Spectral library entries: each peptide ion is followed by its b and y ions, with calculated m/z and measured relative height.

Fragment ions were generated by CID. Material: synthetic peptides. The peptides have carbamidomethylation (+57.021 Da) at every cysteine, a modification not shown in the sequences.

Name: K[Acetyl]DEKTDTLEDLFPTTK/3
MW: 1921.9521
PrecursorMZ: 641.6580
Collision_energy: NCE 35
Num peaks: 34
248.160 1 y2
286.140 3 b2
349.208 3 y3
380.180 2 b6++
411.224 1 y7++
415.182 3 b3
430.703 7 b7++
446.261 69 y4
475.745 5 y8++
487.245 22 b8++
532.287 4 y9++
543.277 19 b4
551.767 47 b9++
582.811 2 y10++
593.329 82 y5
609.280 100 b10++
665.822 51 b11++
690.848 1 y12++
706.413 19 y6
739.357 37 b12++
759.352 6 b6
787.883 1 b13++
819.417 3 y14++
821.440 54 y7
838.407 2 b14++
860.400 14 b7
876.931 1 y15++
888.931 3 b15++
950.483 35 y8
973.484 18 b8
1063.567 2 y9
1102.526 3 b9
1217.553 4 b10
1330.637 1 b11

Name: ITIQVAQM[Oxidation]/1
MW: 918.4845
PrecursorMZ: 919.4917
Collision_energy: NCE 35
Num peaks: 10
294.112 14 y2
365.149 20 y3
456.282 7 b4
464.217 41 y4
555.350 56 b5
592.276 34 y5
626.387 49 b6
705.360 30 y6
754.446 100 b7
806.408 3 y7

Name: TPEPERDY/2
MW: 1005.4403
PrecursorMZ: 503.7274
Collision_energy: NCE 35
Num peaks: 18
182.081 4 y1
199.108 22 b2
291.630 2 y4++
297.108 6 y2
328.150 25 b3
340.156 2 y5++
355.677 2 b6++
404.677 2 y6++
413.190 10 b7++
425.203 1 b4
453.209 67 y3
554.246 2 b5
582.252 3 y4
679.305 100 y5
710.347 1 b6
808.347 28 y6
825.374 2 b7
905.400 2 y7

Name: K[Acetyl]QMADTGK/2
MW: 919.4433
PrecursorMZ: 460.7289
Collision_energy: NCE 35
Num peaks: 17
147.113 7 y1
204.134 5 y2
246.127 1 y5++
299.171 46 b2
305.182 54 y3
359.165 2 b6++
375.676 8 y7++
387.676 3 b7++
420.209 12 y4
430.212 18 b3
491.246 24 y5
501.249 6 b4
616.276 37 b5
622.286 100 y6
717.324 5 b6
750.345 15 y7
774.345 4 b7

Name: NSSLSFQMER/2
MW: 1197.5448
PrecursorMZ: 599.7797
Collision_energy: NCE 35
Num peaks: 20
175.119 2 y1
202.082 15 b2
289.114 6 b3
304.162 9 y2
402.198 9 b4
435.202 20 y3
455.726 3 y7++
489.230 14 b5
499.242 7 y8++
542.758 16 y9++
563.261 18 y4
636.299 4 b6
710.329 39 y5
764.357 8 b7
797.361 100 y6
895.398 5 b8
910.445 38 y7
997.477 42 y8
1024.440 7 b9
1084.509 2 y9

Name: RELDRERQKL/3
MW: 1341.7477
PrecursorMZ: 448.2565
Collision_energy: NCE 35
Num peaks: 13
286.151 10 b2
335.685 13 b5++
399.235 50 b3
400.206 23 b6++
415.254 100 y6++
478.257 13 b7++
514.262 60 b4
529.309 10 y8++
542.286 13 b8++
544.357 13 y4
593.831 13 y9++
606.334 17 b9++
673.399 7 y5

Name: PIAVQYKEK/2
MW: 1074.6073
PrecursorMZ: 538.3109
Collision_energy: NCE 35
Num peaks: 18
211.144 19 b2
276.155 4 y2
282.181 17 b3
381.250 7 b4
397.724 1 y6++
404.250 3 y3
433.243 11 y7++
465.258 2 b8++
489.785 11 y8++
509.308 5 b5
567.314 11 y4
672.372 4 b6
695.372 19 y5
794.441 24 y6
800.466 7 b7
865.478 100 y7
929.509 9 b8
978.562 7 y8

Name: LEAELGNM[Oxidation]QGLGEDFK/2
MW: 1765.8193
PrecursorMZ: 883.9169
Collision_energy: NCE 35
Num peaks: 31
294.181 17 y2
314.171 13 b3
409.208 22 y3
443.214 17 b4
447.222 13 y8++
520.740 4 y9++
538.251 13 y4
556.298 17 b5
577.761 9 y10++
595.272 74 y5
606.272 4 y11++
662.814 17 y12++
708.356 17 y6
727.362 22 b7
762.854 100 y14++
765.378 52 y7
827.375 26 y15++
893.436 13 y8
1002.456 26 b9
1040.472 26 y9
1059.478 13 b10
1154.515 35 y10
1172.562 39 b11
1211.536 96 y11
1229.583 4 b12
1324.620 43 y12
1358.626 22 b13
1453.663 4 y13
1473.653 30 b14
1524.700 9 y14
1620.721 9 b15

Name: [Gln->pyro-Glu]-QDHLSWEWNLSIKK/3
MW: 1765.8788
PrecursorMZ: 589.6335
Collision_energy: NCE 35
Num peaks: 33
227.066 1 b2
238.166 1 y4++
239.108 1 b4++
275.208 9 y2
294.708 3 y5++
351.729 6 y6++
364.125 28 b3
375.664 7 b6++
388.292 6 y3
440.185 7 b7++
444.769 71 y7++
475.324 62 y4
477.209 25 b4
509.290 12 y8++
533.225 12 b8++
564.241 20 b5
602.330 8 y9++
645.846 70 y10++
646.788 42 b10++
690.304 4 b11++
702.451 100 y6
746.846 2 b12++
750.321 29 b6
770.917 2 y12++
810.894 3 b13++
879.363 89 b7
888.530 34 y7
1017.573 3 y8
1065.443 10 b8
1179.485 14 b9
1292.569 1 b10
1379.601 1 b11
1492.686 1 b12